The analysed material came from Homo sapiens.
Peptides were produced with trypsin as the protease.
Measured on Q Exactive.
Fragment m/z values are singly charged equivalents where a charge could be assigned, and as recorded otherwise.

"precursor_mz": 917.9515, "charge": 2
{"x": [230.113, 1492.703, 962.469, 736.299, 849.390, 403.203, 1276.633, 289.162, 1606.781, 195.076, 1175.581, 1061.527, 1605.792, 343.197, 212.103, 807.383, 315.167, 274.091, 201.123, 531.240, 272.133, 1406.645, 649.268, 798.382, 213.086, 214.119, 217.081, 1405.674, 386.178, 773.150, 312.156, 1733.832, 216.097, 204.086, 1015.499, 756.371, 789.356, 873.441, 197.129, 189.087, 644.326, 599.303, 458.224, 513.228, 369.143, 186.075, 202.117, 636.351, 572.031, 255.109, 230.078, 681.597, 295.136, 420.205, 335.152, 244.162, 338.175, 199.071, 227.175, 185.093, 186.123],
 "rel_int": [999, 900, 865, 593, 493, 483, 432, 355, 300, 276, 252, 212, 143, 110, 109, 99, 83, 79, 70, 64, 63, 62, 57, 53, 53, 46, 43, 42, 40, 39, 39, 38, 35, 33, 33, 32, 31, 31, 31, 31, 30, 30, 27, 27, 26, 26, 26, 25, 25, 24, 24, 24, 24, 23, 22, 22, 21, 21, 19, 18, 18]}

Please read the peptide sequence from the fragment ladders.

With a charge of 2+, the precursor at m/z 917.9515 amounts to 1833.888 Da as a neutral molecule.

The y series is read from the C-terminus and starts from water plus a proton (19.018):
y2 289.162: +270.144 = a gap that may be N + R (this step gives no order)
y3 403.203: +114.041 = N
y5 649.268: +246.065 = a gap that may be D + M (this step gives no order)
y6 736.299: +87.031 = S
y7 849.390: +113.091 = L/I
y8 962.469: +113.079 = L/I
y9 1061.527: +99.058 = V
y10 1175.581: +114.054 = N
y11 1276.633: +101.052 = T
y12 1405.674: +129.041 = E
y13 1492.703: +87.029 = S
y14 1605.792: +113.089 = L/I
y15 1733.832: +128.040 = Q
What is left from the last y ion to MH+: 101.06 = T

b fragments, read from the N-terminus, starting with one proton (1.007):
b2 230.113: +229.106 = a gap that may be Q + T (this step gives no order)
b3 343.197: +113.084 = L/I
b(n) 873.441: +530.244 = a gap of unknown composition

Reading, N- to C-terminus: TQLSETNVLLS[gap 246.065]N[gap 270.144] (unresolved stretches are given as masses). Leu and Ile weigh the same, so both are written L.

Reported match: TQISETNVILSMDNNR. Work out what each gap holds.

MD accounts for the 246.065 gap (calc. 246.067).
NR accounts for the 270.144 gap (calc. 270.144).
Total: 1833.889 Da calculated, 1833.888 Da from the precursor.

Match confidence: 99%
What each peak is: [(230.113, "b_2"), (1492.703, "y_13"), (962.469, "y_8"), (736.299, "y_6"), (849.390, "y_7"), (403.203, "y_3"), (1276.633, "y_11"), (289.162, "y_2"), (1175.581, "y_10"), (1061.527, "y_9"), (1605.792, "y_14"), (343.197, "b_3"), (212.103, "b_2-H2O"), (315.167, "TNV internal"), (201.123, "IS internal"), (272.133, "y_2-NH3"), (649.268, "y_5"), (213.086, "b_2-NH3"), (214.119, "NV internal"), (217.081, "SE internal"), (1405.674, "y_12"), (386.178, "y_3-NH3"), (1733.832, "y_15"), (216.097, "TN internal"), (873.441, "b_8"), (189.087, "SE-CO internal"), (458.224, "QISE internal"), (202.117, "a_2"), (230.078, "DN internal"), (199.071, "SE-H2O internal"), (227.175, "IL internal"), (186.123, "NV-CO internal")]